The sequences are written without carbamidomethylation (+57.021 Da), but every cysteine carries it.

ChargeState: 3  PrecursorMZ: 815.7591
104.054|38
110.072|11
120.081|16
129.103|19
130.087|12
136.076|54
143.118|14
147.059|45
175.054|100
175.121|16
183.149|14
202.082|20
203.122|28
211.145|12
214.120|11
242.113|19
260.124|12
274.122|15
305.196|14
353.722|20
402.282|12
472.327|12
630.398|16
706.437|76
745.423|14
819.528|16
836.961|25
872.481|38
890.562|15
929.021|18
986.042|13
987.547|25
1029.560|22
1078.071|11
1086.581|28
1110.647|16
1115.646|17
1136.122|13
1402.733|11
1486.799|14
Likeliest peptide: [Carbamyl]-MVNSNLASVEELKEIDVEVRK (confidence 0.99)
PTMs: carbamylation on the N-terminus
Calculated mass: 2444.2581 Da
Precursor error: -1.1 ppm
Explained intensity: 58%
Bonds covered: 13 of 20
Species: Homo sapiens
Order not fixed by the main ion series: S8-V9, E10-L12, E14-I15, V17-E18, V19-K21
Identified fragments:
104.054|38 [Imm-M]
110.072|11 [?]
120.081|16 [?]
129.103|19 [y1-H2O]
130.087|12 [y1-NH3]
136.076|54 [?]
143.118|14 [?]
147.059|45 [a1]
175.054|100 [b1]
175.121|16 [?]
183.149|14 [?]
202.082|20 [int NS]
203.122|28 [?]
211.145|12 [?]
214.120|11 [int VN]
242.113|19 [?]
260.124|12 [?]
274.122|15 [b2]
305.196|14 [?]
353.722|20 [?]
402.282|12 [y3]
472.327|12 [?]
630.398|16 [y5]
706.437|76 [?]
745.423|14 [y6]
819.528|16 [?]
836.961|25 [y14^2]
872.481|38 [y15^2]
890.562|15 [?]
929.021|18 [y16^2]
986.042|13 [y17^2]
987.547|25 [y8]
1029.560|22 [y18^2]
1078.071|11 [y19-NH3^2]
1086.581|28 [y19^2]
1110.647|16 [?]
1115.646|17 [y9]
1136.122|13 [y20^2]
1402.733|11 [?]
1486.799|14 [y12]

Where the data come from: The sample comes from Homo sapiens. Conditions of this sample: material: liver tissue; method: LC-MS/MS, Q Exactive HF. The digesting enzyme was trypsin. How were the ions fragmented? By HCD.